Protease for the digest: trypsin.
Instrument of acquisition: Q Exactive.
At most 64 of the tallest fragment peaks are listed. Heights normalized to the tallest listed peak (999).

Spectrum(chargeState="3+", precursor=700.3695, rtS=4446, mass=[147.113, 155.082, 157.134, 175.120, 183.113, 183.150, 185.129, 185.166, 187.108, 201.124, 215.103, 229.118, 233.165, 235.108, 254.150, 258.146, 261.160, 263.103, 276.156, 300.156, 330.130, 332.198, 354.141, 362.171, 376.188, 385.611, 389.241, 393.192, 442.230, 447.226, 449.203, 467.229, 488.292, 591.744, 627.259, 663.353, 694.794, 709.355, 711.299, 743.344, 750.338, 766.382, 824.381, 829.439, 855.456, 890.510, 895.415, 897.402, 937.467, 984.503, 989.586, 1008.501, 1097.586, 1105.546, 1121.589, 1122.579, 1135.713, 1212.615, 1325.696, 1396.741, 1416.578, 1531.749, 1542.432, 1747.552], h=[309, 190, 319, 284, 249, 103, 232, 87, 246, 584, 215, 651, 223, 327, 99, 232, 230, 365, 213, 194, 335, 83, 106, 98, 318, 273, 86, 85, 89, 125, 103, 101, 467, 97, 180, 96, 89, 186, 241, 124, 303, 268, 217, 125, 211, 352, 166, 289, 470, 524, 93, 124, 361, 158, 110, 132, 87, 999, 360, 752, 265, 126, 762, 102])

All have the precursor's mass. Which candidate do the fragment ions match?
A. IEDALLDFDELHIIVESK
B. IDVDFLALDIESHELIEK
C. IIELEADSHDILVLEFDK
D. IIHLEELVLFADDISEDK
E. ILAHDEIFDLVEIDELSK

(B)

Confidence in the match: high, 99%
Peaks accounted for: 1212.615 is y(10)+, 1396.741 is y(12)+, 229.118 is b(2)+, 201.124 is a(2)+, 984.503 is y(8)+, 1097.586 is y(9)+, 1325.696 is y(11)+, 330.130 is internal DVD, 376.188 is internal DFL, 147.113 is y(1)+, 258.146 is y(2)-H2O+, 276.156 is y(2)+, 855.456 is y(7)+, 300.156 is internal ALD, 447.226 is internal DFLA, 354.141 is internal ESH, 467.229 is internal IESH, 362.171 is internal VDF, 663.353 is y(11)++, 389.241 is y(3)+, 332.198 is internal FLA